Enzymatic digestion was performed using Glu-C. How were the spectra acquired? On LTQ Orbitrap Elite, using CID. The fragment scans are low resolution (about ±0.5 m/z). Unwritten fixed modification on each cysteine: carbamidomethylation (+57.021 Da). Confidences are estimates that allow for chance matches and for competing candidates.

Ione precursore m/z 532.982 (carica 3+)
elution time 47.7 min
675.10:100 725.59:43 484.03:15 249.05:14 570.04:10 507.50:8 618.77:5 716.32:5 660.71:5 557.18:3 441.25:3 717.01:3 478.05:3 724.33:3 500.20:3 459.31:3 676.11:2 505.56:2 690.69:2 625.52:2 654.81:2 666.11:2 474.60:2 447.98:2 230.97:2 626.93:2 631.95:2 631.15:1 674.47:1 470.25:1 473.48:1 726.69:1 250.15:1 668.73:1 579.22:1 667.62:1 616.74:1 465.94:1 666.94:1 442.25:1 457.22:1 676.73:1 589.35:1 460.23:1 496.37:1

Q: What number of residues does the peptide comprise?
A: 15 residues.

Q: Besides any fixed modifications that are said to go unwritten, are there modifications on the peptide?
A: No, none.

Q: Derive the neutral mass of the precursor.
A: 1595.924 Da, found by subtracting 1.00728 from the m/z and multiplying the difference by 3.

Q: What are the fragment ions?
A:
ion	m/z
y2	249.05
y4	459.31
b10^2	505.56
b13^2	675.10
b14^2	725.59
b14^3	484.03
b11^2 or y11-18^2	570.04
y4+i	460.23

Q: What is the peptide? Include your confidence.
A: AKKLAKANLAEPITE [0.99]